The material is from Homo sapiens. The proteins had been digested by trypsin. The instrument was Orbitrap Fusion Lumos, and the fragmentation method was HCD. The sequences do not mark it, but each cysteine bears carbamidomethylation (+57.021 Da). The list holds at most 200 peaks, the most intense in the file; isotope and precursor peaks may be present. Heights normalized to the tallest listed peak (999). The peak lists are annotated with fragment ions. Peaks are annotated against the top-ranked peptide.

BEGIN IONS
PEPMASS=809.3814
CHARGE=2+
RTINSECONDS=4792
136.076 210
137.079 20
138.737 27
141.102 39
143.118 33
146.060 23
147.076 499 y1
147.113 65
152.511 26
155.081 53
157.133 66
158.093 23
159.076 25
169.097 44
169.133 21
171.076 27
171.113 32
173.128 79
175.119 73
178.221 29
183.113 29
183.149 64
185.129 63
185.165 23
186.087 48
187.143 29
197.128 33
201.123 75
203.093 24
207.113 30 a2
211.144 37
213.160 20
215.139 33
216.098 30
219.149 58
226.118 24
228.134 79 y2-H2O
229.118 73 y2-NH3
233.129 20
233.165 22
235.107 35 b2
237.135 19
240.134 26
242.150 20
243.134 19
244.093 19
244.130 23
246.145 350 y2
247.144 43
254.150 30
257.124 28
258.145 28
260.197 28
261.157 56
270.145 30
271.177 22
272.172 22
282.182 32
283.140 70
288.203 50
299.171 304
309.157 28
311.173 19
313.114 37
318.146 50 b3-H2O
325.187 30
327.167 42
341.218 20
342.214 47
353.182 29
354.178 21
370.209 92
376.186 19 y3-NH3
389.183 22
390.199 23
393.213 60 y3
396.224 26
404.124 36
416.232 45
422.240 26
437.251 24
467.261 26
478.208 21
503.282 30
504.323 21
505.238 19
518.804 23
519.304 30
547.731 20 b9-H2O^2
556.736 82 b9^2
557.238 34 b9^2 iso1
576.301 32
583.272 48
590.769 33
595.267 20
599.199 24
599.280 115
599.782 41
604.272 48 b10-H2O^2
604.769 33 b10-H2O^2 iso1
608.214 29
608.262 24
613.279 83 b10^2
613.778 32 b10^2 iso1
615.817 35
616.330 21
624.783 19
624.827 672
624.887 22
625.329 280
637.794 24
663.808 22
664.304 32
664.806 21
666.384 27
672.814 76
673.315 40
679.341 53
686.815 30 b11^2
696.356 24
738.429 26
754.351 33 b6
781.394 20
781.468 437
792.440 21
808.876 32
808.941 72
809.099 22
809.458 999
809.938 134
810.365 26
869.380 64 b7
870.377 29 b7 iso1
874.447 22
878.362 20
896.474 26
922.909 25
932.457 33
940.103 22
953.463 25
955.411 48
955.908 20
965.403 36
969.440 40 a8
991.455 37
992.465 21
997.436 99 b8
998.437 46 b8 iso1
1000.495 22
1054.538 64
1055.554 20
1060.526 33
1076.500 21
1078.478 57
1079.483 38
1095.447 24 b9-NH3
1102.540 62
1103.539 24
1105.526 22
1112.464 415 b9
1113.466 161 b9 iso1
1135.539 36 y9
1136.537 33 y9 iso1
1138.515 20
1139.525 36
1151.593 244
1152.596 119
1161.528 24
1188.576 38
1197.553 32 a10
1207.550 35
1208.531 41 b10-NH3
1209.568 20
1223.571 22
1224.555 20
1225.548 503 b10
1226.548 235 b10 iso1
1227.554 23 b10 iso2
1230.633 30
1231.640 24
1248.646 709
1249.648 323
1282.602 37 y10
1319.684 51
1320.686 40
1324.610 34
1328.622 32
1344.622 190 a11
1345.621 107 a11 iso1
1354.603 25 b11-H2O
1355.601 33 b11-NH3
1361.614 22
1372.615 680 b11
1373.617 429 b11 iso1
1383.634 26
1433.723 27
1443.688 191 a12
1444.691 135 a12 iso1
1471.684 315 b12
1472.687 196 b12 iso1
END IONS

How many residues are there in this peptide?
Peptide length = 13 residues.

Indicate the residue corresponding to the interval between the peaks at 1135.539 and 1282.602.
The interval measures 147.063 and matches phenylalanine (F), residue mass 147.068.

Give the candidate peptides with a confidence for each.
FSTFDRDQDLFVQ
Reliability: firm
Close rivals: none found